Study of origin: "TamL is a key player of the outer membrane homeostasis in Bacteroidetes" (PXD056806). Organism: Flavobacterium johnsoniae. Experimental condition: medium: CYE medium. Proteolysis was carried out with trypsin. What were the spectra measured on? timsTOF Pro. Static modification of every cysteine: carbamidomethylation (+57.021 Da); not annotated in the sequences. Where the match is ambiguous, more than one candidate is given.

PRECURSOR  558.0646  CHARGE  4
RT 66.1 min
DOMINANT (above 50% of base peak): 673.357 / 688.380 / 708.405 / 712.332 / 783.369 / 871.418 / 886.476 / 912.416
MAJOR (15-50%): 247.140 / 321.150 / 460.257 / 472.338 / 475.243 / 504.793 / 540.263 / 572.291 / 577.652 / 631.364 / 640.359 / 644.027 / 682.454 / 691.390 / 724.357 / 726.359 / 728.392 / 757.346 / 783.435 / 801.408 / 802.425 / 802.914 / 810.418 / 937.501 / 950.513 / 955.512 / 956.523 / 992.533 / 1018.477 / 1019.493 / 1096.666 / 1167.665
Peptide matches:
#1 IVSTVKPDLVDINFGCPVKK	90%
Calculated mass: 2228.2239 Da | Share of listed intensity explained: 19% | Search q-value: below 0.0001 | Measured neutral mass: 2228.229 Da
Assigned peaks: y(5) at 631.364 | y(6) at 688.380 | y(8)^2 at 475.243 | y(14)^2 at 801.408 | y(17)^3 at 644.027 | b(11) at 1167.665 | y(17)-H2O^2 at 956.523